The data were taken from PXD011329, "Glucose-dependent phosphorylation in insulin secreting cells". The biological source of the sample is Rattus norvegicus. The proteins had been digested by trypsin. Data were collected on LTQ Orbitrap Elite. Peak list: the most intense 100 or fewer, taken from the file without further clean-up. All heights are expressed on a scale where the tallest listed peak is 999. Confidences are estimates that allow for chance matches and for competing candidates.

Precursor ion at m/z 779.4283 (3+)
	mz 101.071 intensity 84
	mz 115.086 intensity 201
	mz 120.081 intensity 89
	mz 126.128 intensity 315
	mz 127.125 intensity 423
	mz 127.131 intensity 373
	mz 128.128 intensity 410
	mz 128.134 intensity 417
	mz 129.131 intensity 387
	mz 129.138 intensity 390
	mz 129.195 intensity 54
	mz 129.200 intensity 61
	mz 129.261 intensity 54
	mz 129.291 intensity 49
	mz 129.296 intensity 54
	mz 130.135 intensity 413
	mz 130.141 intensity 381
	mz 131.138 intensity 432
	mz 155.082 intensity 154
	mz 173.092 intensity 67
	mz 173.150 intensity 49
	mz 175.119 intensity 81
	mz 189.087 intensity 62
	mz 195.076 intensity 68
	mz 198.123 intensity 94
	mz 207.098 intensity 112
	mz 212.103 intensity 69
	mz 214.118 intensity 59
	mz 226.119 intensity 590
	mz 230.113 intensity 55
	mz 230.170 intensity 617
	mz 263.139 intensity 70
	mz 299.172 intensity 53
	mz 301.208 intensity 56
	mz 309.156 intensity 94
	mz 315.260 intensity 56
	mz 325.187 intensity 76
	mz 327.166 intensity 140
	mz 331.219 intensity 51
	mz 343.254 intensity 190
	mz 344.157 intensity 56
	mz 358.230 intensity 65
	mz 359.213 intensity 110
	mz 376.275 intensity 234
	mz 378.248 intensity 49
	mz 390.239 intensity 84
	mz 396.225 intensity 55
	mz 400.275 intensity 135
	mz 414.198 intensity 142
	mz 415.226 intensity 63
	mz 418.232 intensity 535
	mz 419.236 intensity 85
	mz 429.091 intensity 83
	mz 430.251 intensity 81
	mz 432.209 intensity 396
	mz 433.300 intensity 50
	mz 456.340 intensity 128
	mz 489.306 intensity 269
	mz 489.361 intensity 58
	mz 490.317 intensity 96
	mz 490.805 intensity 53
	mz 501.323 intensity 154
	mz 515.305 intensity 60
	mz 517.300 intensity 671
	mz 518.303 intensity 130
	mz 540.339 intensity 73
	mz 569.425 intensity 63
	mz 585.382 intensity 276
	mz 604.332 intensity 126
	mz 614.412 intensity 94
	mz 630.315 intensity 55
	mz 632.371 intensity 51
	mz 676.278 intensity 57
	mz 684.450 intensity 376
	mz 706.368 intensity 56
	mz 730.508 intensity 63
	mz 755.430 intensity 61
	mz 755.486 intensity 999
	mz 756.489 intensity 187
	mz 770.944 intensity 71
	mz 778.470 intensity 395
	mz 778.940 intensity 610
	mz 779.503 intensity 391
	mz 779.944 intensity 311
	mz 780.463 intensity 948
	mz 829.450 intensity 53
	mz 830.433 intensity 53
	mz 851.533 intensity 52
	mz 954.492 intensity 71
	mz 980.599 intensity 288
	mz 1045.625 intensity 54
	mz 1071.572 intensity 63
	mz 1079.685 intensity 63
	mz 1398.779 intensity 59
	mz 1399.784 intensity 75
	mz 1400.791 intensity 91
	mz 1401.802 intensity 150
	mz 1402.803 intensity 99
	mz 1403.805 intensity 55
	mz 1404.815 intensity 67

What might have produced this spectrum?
{"(tmt)-IIEVAPQVATQNVNPTPGATS": "near certain"}

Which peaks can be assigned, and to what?
101.07	immonium Q
126.13	tag reporter
127.13	tag reporter
127.13	tag reporter
128.13	tag reporter
128.13	tag reporter
129.13	tag reporter
129.14	tag reporter
130.14	tag reporter
130.14	tag reporter
131.14	tag reporter
189.09	y2-H2O
207.10	y2
212.10	internal GAT-H2O
226.12	internal PGA
230.11	internal GAT
230.17	intact tag
299.17	internal QVA
315.26	a1
325.19	internal PQV
327.17	internal TPGA
343.25	b1
344.16	internal TQN
396.23	internal VAPQ
414.20	y5-H2O
432.21	y5
456.34	b2
585.38	b3
630.32	y7
684.45	b4
755.49	b5
756.49	b5 isotope
980.60	b7

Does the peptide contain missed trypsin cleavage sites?
None present.

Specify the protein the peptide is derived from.
Selenide, water dikinase 1 (Sephs1, A6JLZ9), residues 372 to 392.

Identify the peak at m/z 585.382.
The signal at m/z 585.382 is annotated b3: the first 3 residues (IIE), charge 1+.

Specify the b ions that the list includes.
b1, b2, b3, b4, b5 and b7.